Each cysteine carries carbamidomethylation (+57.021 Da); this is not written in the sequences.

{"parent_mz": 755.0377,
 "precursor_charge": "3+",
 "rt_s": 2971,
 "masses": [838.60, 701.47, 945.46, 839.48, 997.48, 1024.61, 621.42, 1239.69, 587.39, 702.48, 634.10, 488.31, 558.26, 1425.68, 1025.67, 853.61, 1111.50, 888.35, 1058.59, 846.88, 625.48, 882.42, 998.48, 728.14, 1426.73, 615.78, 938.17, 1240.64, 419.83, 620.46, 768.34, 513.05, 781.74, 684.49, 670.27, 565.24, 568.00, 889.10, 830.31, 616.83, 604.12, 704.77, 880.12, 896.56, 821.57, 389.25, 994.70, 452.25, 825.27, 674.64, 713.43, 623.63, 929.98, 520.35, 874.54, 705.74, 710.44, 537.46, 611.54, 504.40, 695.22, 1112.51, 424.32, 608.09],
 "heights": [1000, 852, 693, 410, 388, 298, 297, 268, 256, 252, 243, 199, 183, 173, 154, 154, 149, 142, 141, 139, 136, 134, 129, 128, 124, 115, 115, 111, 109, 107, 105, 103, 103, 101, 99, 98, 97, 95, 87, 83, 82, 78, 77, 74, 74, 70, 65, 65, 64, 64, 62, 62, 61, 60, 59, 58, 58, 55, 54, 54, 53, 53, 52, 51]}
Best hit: [+27.9949]-GNSDRPLNDNQWHNVVITR
ID confidence: 45%
Could also be: GNS[+27.9949]DRPLNDNQWHNVVITR, 25%
Measured neutral mass: 2262.091 Da
Peaks accounted for (top candidate): 389.25 = y3+, 419.83 = y7++, 488.31 = y4+, 513.05 = y8++, 558.26 = b5+, 568.00 = y9-H2O++, 587.39 = y5+, 611.54 = b11-H2O++, 620.46 = b11++, 621.42 = y15+++, 634.10 = y10++, 684.49 = y6-NH3+, 701.47 = y6+, 702.48 = y6+ M+1, 713.43 = b12++, 768.34 = b7+, 781.74 = b13++, 821.57 = y7-NH3+, 838.60 = y7+, 839.48 = y7+ M+1, 853.61 = y14++, 882.42 = b8+, 888.35 = b15++, 938.17 = b16++, 994.70 = b17++, 997.48 = b9+, 998.48 = b9+ M+1, 1024.61 = y8+, 1025.67 = y8+ M+1, 1111.50 = b10+, 1112.51 = b10+ M+1, 1239.69 = b11+, 1240.64 = b11+ M+1, 1425.68 = b12+, 1426.73 = b12+ M+1

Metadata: The study covers Mus musculus and Rattus norvegicus. Proteins were digested with trypsin. Tandem mass spectra were obtained by CID. Fragment m/z values are accurate only to about 0.5.